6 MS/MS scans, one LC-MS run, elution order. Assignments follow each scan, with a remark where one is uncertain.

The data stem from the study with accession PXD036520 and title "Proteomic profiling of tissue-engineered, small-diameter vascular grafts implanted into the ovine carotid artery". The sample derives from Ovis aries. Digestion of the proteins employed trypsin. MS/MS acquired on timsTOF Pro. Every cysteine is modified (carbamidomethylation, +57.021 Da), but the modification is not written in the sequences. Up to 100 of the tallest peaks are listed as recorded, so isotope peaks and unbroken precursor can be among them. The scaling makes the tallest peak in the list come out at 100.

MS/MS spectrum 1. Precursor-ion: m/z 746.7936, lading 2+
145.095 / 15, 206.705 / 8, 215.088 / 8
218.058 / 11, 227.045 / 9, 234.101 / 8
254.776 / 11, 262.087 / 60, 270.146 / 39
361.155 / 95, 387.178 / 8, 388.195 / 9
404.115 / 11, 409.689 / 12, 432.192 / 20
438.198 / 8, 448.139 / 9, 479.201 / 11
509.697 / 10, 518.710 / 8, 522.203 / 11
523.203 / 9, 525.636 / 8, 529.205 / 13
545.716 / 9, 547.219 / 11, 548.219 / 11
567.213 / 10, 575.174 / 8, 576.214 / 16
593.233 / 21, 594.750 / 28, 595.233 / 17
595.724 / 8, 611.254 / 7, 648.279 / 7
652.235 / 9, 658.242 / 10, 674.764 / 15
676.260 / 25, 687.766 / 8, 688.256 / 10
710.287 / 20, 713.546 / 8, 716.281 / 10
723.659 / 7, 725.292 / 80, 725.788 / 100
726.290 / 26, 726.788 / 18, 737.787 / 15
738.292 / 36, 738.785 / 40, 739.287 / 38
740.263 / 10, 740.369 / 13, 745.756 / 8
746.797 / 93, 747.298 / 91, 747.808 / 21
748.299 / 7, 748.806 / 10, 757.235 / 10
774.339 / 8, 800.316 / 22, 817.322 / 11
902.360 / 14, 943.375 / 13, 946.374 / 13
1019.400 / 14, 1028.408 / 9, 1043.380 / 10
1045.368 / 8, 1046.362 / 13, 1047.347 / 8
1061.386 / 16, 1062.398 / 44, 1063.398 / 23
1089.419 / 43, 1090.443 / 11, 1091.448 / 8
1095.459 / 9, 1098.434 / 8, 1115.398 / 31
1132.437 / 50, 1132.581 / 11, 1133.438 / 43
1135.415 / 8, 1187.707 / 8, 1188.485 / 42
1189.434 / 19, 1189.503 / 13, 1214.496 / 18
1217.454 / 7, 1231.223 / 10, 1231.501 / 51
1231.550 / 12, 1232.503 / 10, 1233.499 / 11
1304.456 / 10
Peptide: not identified
Neutral mass: 1491.573 Da

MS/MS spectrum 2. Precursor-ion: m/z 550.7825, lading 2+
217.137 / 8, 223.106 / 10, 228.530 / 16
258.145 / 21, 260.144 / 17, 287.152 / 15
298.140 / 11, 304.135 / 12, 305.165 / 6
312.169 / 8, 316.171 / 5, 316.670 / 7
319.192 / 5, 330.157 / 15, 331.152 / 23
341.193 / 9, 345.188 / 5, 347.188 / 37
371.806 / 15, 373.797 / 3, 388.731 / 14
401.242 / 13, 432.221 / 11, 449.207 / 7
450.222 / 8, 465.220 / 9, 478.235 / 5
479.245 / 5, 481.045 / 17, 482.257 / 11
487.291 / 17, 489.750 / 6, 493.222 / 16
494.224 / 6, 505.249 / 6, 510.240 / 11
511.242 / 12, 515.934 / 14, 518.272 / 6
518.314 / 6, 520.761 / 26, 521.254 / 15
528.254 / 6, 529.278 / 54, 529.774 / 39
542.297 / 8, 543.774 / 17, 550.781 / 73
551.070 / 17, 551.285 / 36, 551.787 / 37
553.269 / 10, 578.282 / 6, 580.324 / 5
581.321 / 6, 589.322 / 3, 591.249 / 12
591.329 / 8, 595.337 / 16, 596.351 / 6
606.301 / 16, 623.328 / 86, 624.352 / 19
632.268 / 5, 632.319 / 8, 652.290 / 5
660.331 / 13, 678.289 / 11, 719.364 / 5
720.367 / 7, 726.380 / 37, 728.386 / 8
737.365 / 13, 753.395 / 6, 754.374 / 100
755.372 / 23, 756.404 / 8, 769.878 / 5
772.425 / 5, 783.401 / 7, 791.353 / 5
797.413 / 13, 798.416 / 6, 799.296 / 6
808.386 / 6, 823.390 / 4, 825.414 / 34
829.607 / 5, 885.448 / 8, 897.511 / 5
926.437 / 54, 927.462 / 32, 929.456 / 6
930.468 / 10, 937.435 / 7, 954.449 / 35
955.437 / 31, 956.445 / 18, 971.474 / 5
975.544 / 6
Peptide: (+43.01)-FRYLMAEK
Confidence: 75%
Neutral mass: 1099.550 Da
Peak labels: b5 754.374 | b4 623.328 | p++ 550.781 | a5 726.380 | p++ 13C2 551.787 | b2 347.188 | p++ 13C 551.285 | b7 954.449 | b6 825.414 | b5 13C 755.372 | y2-H2O 258.145 | a4 595.337 | b3-NH3 493.222 | b4-NH3 606.301 | y5-H2O++ 287.152 | b2-NH3 330.157 | a6 797.413 | y6-NH3 737.365 | a3 482.257 | b3 510.240 | y5 591.329 | b4++ 312.169 | b7-NH3 937.435 | b3-NH3 13C 494.224 | a6 13C 798.416 | b6-NH3 808.386 | a2 319.192 | internal LMA 316.171 | y4 478.235

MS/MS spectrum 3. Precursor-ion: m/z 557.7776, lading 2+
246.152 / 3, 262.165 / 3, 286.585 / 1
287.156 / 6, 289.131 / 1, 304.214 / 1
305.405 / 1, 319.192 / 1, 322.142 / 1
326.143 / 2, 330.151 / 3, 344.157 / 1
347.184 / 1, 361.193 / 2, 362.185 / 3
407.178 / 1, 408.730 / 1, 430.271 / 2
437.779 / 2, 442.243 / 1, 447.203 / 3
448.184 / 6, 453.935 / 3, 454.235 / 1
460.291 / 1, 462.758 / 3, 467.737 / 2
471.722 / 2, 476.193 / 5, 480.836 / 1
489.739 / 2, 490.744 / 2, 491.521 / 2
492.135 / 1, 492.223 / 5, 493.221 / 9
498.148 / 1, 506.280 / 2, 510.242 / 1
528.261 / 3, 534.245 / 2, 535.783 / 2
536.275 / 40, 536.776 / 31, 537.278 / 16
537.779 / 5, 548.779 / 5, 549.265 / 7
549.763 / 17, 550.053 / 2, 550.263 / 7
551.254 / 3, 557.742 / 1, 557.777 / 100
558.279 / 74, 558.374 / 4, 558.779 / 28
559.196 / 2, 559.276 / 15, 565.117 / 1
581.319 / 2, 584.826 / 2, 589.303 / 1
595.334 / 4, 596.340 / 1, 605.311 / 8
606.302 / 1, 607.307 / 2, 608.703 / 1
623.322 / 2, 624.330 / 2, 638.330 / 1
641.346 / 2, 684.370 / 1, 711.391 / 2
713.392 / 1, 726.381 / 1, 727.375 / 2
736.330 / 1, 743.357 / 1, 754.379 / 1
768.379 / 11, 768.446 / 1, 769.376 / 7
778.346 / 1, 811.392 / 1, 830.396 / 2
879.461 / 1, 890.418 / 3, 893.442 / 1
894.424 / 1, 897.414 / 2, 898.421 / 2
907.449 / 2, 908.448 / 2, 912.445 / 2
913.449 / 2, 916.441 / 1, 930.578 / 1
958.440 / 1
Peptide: (+43.01)-FRYLMGER
Confidence: 85%
Modifications: carbamylation on the N-terminus; Elemental formula: C49H75N15O13S; Monoisotopic mass: 1113.5389 Da; Neutral mass: 1113.541 Da
Peak labels: p++ 557.777 | p++ 13C 558.279 | p++ 13C2 558.779 | p++ 13C3 559.276 | y6 768.379 | b3-NH3 493.221 | y5 605.311 | y6 13C 769.376 | p-NH3++ 549.265 | y4 492.223 | p-H2O++ 548.779 | a4 595.334 | b2-NH3 330.151 | y7-NH3 907.449 | b4 623.322 | y7-NH3 13C 908.448 | b2 347.184 | b4-NH3 606.302 | y3-NH3 344.157 | a5 726.381 | b6 811.392 | b3 510.242 | b5 754.379 | y7-NH3++ 454.235 | a4 13C 596.340 | a2 319.192

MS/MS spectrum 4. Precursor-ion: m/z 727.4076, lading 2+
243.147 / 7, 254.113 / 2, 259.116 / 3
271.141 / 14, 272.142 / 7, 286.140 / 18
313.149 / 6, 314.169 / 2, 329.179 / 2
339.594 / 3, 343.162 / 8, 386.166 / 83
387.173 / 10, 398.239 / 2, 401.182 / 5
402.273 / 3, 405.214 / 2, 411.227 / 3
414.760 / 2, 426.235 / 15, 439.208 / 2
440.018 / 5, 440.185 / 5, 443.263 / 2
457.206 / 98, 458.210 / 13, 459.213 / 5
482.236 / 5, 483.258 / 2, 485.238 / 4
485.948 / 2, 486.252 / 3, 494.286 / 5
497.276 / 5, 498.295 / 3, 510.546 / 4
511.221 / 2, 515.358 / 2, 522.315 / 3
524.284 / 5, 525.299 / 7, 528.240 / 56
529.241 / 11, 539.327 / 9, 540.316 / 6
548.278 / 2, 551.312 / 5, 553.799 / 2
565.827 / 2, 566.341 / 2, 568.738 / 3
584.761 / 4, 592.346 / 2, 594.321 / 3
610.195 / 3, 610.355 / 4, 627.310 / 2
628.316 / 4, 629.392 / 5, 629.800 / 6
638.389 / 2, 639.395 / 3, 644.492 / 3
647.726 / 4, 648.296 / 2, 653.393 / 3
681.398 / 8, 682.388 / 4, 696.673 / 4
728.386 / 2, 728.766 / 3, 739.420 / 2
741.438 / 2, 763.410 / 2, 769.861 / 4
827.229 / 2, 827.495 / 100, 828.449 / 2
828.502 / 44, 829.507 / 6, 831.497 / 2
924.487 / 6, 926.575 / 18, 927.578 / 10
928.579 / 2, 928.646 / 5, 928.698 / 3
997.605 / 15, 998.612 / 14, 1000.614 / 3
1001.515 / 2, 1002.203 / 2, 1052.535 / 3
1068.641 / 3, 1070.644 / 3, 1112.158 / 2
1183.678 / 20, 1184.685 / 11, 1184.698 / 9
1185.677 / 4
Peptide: (+43.01)-GAVDAAVPTNIIAAK
Confidence: 90%
Modifications: carbamylation on the N-terminus; Elemental formula: C63H108N18O21; Monoisotopic mass: 1452.7936 Da; Neutral mass: 1452.801 Da
Peak labels: y8 827.495 | b5 457.206 | b4 386.166 | b6 528.240 | y8 13C 828.502 | y12 1183.678 | internal AVD 286.140 | y9 926.575 | internal PTNI 426.235 | y10 997.605 | y10 13C 998.612 | b3 271.141 | b5 13C 458.210 | b6 13C 529.241 | y12 13C 1184.685 | b4 13C 387.173 | y9 13C 927.578 | a3 243.147 | y8 13C2 829.507 | internal PTN 313.149 | y6 629.392 | b5 13C2 459.213 | internal PTNIIA 610.355 | b11 1052.535 | y11 1068.641 | y4 402.273 | y9 13C2 928.579 | y12++ 592.346 | b7 627.310 | y5 515.358

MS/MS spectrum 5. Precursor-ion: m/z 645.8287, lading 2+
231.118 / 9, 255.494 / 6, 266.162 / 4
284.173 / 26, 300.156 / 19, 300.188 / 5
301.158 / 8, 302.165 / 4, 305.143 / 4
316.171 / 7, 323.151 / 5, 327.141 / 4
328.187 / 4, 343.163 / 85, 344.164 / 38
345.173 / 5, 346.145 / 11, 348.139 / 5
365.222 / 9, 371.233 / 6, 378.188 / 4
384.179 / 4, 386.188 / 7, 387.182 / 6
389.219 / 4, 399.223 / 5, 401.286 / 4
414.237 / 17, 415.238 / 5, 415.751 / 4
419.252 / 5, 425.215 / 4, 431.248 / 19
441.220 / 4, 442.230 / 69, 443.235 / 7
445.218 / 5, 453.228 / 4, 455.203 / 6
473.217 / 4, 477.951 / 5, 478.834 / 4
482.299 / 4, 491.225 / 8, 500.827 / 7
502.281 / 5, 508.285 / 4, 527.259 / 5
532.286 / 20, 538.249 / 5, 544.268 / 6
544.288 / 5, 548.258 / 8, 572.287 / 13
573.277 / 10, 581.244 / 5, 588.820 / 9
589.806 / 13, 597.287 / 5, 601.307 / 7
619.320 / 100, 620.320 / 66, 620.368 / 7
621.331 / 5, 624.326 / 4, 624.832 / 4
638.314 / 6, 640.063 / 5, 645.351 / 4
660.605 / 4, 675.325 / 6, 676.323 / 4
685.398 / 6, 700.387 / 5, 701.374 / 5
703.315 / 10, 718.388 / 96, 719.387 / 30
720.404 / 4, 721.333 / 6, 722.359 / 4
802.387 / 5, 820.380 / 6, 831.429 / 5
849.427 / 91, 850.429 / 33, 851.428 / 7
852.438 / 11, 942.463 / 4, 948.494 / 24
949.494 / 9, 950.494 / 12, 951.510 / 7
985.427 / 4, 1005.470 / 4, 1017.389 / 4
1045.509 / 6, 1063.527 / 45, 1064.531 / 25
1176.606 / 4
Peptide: (+43.01)-ALDVMVSTFHK
Confidence: 90%
Modifications: carbamylation on the N-terminus; Elemental formula: C57H91N15O17S; Monoisotopic mass: 1289.6438 Da; Neutral mass: 1289.643 Da
Peak labels: y5 619.320 | y6 718.388 | y7 849.427 | b3 343.163 | b4 442.230 | y5 13C 620.320 | y9 1063.527 | b3 13C 344.164 | y7 13C 850.429 | y6 13C 719.387 | y2 284.173 | y9 13C 1064.531 | y8 948.494 | y4 532.286 | y3 431.248 | a4 414.237 | internal DVM 346.145 | b5 573.277 | y10++ 588.820 | y8 13C 949.494 | internal VM 231.118 | y5-H2O 601.307 | b4 13C 443.235 | y7 13C2 851.428 | y9-H2O 1045.509 | a4 13C 415.238 | y6-NH3 701.374 | y6-H2O 700.387 | y7-H2O 831.429 | internal STFH 473.217 | y2-H2O 266.162 | y10 1176.606 | internal LDV 328.187 | y7++ 425.215

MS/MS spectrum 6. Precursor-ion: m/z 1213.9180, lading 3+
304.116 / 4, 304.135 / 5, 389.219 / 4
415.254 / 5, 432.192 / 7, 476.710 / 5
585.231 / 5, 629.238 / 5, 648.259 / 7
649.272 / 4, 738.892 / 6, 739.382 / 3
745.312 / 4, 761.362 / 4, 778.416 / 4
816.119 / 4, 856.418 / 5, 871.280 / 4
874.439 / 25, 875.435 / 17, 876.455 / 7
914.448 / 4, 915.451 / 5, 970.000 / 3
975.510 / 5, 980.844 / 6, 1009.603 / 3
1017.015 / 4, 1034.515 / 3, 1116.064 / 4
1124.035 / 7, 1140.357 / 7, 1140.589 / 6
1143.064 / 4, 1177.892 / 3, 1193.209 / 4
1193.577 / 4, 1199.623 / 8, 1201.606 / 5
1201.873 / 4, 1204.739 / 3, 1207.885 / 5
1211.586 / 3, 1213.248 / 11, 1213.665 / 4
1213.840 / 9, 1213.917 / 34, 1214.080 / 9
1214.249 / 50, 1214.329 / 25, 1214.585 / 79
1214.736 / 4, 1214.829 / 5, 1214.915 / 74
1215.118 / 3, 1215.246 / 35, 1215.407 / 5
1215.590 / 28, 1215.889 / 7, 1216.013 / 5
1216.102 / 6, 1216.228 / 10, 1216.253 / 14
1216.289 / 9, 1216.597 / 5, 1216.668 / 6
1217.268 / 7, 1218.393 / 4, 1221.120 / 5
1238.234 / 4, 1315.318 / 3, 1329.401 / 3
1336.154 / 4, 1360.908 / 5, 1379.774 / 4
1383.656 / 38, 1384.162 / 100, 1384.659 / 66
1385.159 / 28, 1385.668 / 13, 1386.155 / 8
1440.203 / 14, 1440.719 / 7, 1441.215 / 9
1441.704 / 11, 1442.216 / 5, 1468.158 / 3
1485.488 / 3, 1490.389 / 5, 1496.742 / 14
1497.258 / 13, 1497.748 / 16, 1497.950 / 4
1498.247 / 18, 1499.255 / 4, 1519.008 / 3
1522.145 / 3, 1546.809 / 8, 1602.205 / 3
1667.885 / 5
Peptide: no peptide assigned
Neutral mass: 3638.732 Da